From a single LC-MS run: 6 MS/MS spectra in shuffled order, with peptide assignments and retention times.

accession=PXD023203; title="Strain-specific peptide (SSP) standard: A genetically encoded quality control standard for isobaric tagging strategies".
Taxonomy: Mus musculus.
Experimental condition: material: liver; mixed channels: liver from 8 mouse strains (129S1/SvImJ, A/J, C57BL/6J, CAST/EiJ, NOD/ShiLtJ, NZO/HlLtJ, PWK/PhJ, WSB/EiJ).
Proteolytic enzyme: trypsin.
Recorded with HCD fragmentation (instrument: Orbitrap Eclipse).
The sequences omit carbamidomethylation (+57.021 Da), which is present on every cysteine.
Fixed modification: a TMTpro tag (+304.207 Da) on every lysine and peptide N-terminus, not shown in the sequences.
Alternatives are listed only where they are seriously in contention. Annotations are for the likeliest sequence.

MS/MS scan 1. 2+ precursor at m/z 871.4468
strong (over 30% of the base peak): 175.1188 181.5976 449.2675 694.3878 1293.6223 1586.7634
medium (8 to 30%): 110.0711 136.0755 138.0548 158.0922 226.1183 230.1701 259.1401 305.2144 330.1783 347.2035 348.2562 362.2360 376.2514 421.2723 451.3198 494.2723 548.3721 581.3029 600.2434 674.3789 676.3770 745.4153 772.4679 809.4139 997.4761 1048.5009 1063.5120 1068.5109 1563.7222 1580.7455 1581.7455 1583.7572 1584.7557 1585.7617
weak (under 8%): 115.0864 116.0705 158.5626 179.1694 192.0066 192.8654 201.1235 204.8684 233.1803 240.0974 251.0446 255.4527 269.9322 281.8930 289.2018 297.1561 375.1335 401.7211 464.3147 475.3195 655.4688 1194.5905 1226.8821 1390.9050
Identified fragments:
y1 +R	175.1188
y3 +AT	347.2035
y4 +F	494.2723
y5 +S	581.3029
y6 +L	694.3878
y7 +D	809.4139
y9 +GM	997.4761
y10 +A	1068.5109
y12 +PQ	1293.6223
b1 +G	362.2360
b2 +S	449.2675
b4 +PQ	674.3789
b5 +A	745.4153
b8 +GMD	1048.5009
y1-NH3	158.0922
y2-NH3	259.1401
y3-NH3	330.1783
y6-H2O	676.3770
a2	421.2723
internal-LS	201.1235
internal-PQ	226.1183
internal-PQA	297.1561
internal-AGMD	375.1335
internal-PQAGMD	600.2434
whole tag	305.2144
Putative IDs: {"GSPQAGMDLSFATR": "99%"}
Elution time: 74.1 minutes

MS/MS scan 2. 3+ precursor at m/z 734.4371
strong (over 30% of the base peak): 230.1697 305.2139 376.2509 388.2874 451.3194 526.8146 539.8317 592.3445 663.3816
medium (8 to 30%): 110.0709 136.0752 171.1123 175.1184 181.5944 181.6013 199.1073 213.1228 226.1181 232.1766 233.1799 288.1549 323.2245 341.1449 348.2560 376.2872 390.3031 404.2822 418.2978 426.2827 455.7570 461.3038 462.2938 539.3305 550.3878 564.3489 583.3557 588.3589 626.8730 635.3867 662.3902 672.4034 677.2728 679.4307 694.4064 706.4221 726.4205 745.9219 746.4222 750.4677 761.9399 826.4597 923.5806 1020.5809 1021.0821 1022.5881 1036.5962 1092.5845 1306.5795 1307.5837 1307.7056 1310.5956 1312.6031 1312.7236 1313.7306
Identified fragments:
y1 +K	451.3194
y2 +V	550.3878
y3 +E	679.4307
y4 +A	750.4677
y7 +SAQ	1036.5962
b1 +A	376.2509
b3 +KD	923.5806
b3^2	462.2938
b4^2 +E	526.8146
b5^2 +L	583.3557
b6^2 +S	626.8730
b7^2 +A	662.3902
b8^2 +Q	726.4205
b9^2 +A	761.9399
b10^2 +E	826.4597
a1	348.2560
whole tag	305.2139
Putative IDs: {"AKDELSAQAEVK": "99%"}
Elution time: 55.5 minutes

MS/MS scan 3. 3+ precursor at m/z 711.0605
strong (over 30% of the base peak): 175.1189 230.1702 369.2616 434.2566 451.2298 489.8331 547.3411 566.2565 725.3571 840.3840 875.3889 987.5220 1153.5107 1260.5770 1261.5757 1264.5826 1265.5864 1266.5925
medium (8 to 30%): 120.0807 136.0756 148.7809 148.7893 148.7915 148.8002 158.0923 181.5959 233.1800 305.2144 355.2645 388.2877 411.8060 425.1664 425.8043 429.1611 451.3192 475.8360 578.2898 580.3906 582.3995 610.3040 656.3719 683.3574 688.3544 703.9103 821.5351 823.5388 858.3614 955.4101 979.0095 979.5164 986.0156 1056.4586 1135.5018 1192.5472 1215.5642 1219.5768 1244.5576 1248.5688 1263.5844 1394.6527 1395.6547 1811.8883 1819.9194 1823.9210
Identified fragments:
y1 +R	175.1189
y5	578.2898
y6 +F	725.3571
y7 +D	840.3840
y8 +D	955.4101
y9 +T	1056.4586
y10 +P	1153.5107
y12 +LQ	1394.6527
b1^2 +K	369.2616
b2^2 +L	425.8043
b3^2 +Q	489.8331
b7^2	703.9103
y1-NH3	158.0923
y10-H2O	1135.5018
internal-PTDD	429.1611
imm(F)	120.0807
whole tag	305.2144
y12 M+1	1395.6547
Putative IDs: {"KLQPTDDFTQSSR": "99%"}
Elution time: 49.3 minutes

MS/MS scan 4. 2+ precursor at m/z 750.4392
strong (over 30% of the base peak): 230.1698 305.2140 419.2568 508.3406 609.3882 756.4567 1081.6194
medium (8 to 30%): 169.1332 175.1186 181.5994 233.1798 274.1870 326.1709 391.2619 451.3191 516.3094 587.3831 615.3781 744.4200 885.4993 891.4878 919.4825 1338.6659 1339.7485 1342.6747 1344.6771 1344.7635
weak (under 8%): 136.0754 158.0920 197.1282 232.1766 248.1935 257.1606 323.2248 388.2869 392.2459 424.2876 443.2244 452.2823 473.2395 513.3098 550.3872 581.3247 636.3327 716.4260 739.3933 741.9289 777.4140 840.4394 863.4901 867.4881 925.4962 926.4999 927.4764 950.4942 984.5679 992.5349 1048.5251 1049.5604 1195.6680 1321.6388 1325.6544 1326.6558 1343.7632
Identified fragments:
y1 +K	451.3191
y2 +G	508.3406
y3 +T	609.3882
y4 +F	756.4567
y5 +E	885.4993
y6 +V	984.5679
y7 +P	1081.6194
b1 +N	419.2568
b2 +P	516.3094
b3 +V	615.3781
b4 +E	744.4200
b5 +F	891.4878
b6 +T	992.5349
b7 +G	1049.5604
y5-H2O	867.4881
a1	391.2619
a3	587.3831
a4	716.4260
a5	863.4901
p-NH3^2	741.9289
internal-PV-CO	169.1332
internal-PV	197.1282
internal-PVE	326.1709
internal-PVEF	473.2395
whole tag	305.2140
Putative IDs: {"NPVEFTGK": "99%"}
Apparently also in the isolation window: FEGTTSLGEVR, charge 2, m/z 750.40; its peaks: y1 175.1186, y2 274.1870, b2 581.3247, b4 739.3933, b5 840.4394, y9 919.4825, b6 927.4764, y10 1048.5251
Elution time: 61.4 minutes

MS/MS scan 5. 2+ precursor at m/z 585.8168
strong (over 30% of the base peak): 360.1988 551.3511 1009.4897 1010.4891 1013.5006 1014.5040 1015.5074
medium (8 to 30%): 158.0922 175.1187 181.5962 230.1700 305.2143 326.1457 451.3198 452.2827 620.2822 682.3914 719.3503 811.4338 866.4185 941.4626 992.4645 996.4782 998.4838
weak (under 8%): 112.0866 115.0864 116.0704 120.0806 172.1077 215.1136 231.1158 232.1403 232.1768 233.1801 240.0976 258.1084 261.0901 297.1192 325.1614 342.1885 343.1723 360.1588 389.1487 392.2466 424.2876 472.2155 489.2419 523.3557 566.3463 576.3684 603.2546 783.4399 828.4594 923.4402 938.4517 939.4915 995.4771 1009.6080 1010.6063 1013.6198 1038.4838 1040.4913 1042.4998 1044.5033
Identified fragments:
y1 +R	175.1187
y2 +G	232.1403
y3 +Q	360.1988
y4 +E	489.2419
y5 +M	620.2822
y6 +V	719.3503
b1 +F	452.2827
b2 +V	551.3511
b3 +M	682.3914
b4 +E	811.4338
b5 +Q	939.4915
y1-NH3	158.0922
y2-NH3	215.1136
y3-H2O	342.1885
y3-NH3	343.1723
y4-NH3	472.2155
y5-NH3	603.2546
a1	424.2876
a2	523.3557
a4	783.4399
internal-VME	360.1588
internal-MEQ	389.1487
imm(R-NH3)	112.0866
imm(F)	120.0806
whole tag	305.2143
Putative IDs: {"FVMEQGR": "99%"}
Elution time: 38.9 minutes

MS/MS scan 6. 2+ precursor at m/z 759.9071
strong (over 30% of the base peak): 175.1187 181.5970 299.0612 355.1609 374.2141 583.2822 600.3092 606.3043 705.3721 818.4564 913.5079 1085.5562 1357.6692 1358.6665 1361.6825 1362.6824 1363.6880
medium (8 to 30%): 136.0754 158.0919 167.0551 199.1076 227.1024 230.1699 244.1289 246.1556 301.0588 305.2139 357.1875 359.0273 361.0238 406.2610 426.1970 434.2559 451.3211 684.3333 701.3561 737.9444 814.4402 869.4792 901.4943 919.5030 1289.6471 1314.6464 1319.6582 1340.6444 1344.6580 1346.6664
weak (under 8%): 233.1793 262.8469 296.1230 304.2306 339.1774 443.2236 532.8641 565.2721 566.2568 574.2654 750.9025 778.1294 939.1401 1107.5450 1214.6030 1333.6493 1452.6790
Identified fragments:
y1 +R	175.1187
y2 +A	246.1556
y3 +Q	374.2141
y5 +PE	600.3092
y6 +T	701.3561
y7 +L	814.4402
y8 +V	913.5079
y10 +GD	1085.5562
b1 +E	434.2559
b3 +GD	606.3043
b4 +V	705.3721
b5 +L	818.4564
b6 +T	919.5030
y1-NH3	158.0919
y3-NH3	357.1875
y5-NH3	583.2822
y6-NH3	684.3333
b6-H2O	901.4943
a1	406.2610
p-H2O^2	750.9025
internal-TP	199.1076
internal-PE	227.1024
internal-PEQ	355.1609
internal-PEQA	426.1970
whole tag	305.2139
Putative IDs: {"EGDVLTPEQAR": "99%"}
Elution time: 32.6 minutes